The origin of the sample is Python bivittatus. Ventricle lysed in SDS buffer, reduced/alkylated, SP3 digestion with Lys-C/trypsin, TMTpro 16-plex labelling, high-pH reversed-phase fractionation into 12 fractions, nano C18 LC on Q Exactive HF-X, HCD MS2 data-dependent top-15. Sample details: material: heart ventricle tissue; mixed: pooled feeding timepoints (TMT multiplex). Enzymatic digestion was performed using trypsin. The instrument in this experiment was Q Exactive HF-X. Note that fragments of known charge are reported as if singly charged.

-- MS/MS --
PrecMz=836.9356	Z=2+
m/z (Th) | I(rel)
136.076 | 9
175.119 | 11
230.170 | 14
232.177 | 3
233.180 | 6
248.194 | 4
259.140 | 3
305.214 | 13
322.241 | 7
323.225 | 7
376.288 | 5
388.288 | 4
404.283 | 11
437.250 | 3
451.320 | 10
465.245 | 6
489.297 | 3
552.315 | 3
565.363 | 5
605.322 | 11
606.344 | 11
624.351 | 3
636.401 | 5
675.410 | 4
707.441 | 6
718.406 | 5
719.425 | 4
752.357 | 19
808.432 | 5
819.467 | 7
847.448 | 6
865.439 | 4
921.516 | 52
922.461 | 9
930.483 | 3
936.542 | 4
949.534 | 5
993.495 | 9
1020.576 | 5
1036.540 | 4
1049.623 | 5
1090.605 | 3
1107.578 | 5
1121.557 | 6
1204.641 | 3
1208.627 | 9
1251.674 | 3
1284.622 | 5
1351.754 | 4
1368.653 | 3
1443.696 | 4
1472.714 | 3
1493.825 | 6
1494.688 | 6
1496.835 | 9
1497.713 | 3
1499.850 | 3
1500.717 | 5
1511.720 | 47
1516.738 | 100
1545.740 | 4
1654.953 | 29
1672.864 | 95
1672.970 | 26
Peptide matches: {"[TMTpro]-C[Carbamidomethyl]TADLGAQYITR": "99%"}
Modified residues: a TMTpro tag on the N-terminus and carbamidomethylation on C1
Molecular formula: C65[13C]7H118N18[15N]2O23S
Backbone bonds with an ion: 10 of 11
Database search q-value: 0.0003
Residues the ladder does not order: I10-T11
Assignments: 175.119 y1+, 552.315 y4+, 808.432 y7+, 921.516 y8+, 1036.540 y9+, 1107.578 y10+, 1208.627 y11+, 465.245 b1+, 752.357 b4+, 865.439 b5+, 922.461 b6+, 993.495 b7+, 1121.557 b8+, 1284.622 b9+, 259.140 y2-NH3+, 437.250 a1+, 1672.864 parent+, 136.076 immonium Y, 305.214 whole tag